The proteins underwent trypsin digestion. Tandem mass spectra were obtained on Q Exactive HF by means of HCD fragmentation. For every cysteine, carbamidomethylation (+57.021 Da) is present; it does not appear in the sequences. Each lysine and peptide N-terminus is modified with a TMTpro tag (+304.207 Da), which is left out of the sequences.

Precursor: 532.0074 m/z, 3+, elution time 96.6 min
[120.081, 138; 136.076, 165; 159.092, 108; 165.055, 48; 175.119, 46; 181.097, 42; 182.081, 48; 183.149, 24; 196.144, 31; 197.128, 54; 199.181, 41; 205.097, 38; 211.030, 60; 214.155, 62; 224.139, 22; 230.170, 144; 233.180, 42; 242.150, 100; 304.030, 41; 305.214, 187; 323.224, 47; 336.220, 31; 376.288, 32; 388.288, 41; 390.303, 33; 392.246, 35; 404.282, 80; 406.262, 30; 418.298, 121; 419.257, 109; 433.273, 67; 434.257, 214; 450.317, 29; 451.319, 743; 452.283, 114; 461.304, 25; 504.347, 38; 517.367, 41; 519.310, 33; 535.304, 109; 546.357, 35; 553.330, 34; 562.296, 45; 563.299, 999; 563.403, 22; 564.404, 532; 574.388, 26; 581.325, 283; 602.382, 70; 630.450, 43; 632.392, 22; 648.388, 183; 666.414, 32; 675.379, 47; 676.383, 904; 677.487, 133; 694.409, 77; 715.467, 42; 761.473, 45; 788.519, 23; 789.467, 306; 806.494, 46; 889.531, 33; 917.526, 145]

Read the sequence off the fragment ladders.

The neutral mass calculated from the precursor m/z 532.0074 and charge 3+ is 1593.000 Da.

y-ion ladder, read starting at the C-terminus, from H2O plus a proton (19.018):
y1 451.319: +432.301 = K(+304.21)
y2 564.404: +113.085 = L/I
y3 677.487: +113.083 = L/I
MH+ exceeds the last y ion by 916.52, corresponding to unidentified residues

Start at 1.007 (a proton) and follow the b series from the N-terminus:
b1 434.257: +433.250 = E with the terminal +304.21
b2 563.299: +129.042 = E
b3 676.383: +113.084 = L/I
b4 789.467: +113.084 = L/I
b5 917.526: +128.059 = Q
Last b -> MH+ - H2O (whole peptide): 658.47 = unidentified residues

The match is EEILQILK (calculated mass 1593.000 Da). The mass differences alone cannot distinguish L from I.

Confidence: firm, 99%
Ions assigned:
451.32 → y1
564.40 → y2
677.49 → y3
434.26 → b1
563.30 → b2
676.38 → b3
789.47 → b4
917.53 → b5
788.52 → y4-NH3
406.26 → a1
535.30 → a2
648.39 → a3
761.47 → a4
889.53 → a5
214.16 → int. LQ-CO
242.15 → int. LQ
305.21 → intact tag